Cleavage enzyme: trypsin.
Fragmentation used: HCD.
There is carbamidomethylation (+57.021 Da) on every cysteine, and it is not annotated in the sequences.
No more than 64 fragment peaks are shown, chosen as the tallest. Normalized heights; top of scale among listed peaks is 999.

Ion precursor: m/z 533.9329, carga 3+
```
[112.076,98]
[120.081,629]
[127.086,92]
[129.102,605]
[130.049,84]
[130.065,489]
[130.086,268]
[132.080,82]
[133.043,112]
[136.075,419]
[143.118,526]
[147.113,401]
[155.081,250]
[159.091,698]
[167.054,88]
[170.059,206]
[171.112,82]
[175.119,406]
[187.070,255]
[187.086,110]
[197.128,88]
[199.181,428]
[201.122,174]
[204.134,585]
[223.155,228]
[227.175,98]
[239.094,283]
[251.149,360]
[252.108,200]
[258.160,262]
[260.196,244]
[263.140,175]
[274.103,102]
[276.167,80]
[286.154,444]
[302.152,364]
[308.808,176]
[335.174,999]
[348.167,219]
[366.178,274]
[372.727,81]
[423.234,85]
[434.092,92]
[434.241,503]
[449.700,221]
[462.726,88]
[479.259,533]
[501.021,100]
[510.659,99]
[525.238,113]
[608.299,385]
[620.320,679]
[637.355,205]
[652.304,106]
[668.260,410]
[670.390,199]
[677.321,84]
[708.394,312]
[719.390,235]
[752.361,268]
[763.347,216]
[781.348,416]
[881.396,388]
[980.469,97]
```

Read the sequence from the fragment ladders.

Since the precursor at m/z 533.9329 has charge 3+, its neutral mass is 1598.777 Da.

y ladder as read from the C-terminus, with water plus a proton (19.018) as the base:
y1 147.113: +128.095 = K
y2 204.134: +57.021 = G
y3 335.174: +131.040 = M
y4 434.241: +99.067 = V
y5 620.320: +186.079 = W
y6 719.390: +99.070 = V
Taking the last y ion from MH+ leaves 880.39 = residues left unassigned

Here is the b series, read from the N-terminus and starting from a proton (1.007):
b2 251.149: +250.142 = a gap (could be H + L/I, in either order)
b3 366.178: +115.029 = D
b4 479.259: +113.081 = L/I
b 752.361: +273.102 = a gap (could be C(+57.02) + L/I, or S + W, in either order)
b 881.396: +129.035 = E
b 980.469: +99.073 = V

So far the sequence reads [250.142]DL[273.102]EVWVMGK, with masses in place of the unread parts. L = Leu or Ile.

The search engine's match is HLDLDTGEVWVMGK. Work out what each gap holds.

HL weighs 250.143, for the gap of 250.142.
DTG weighs 273.096, for the gap of 273.102.
Total: 1598.776 Da calculated, 1598.777 Da from the precursor.

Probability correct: 0.99
Peak assignments: 129.102 [y1-H2O] | 130.086 [y1-NH3] | 147.113 [y1] | 159.091 [immonium W] | 187.070 [int GE] | 204.134 [y2] | 223.155 [a2] | 251.149 [b2] | 258.160 [int VW-CO] | 274.103 [int DTG] | 286.154 [int VW] | 302.152 [y5-NH3^2+] | 335.174 [y3] | 348.167 [b6^2+] | 366.178 [b3] | 434.241 [y4] | 479.259 [b4] | 620.320 [y5] | 677.321 [b6-H2O] | 719.390 [y6] | 752.361 [b7] | 881.396 [b8] | 980.469 [b9]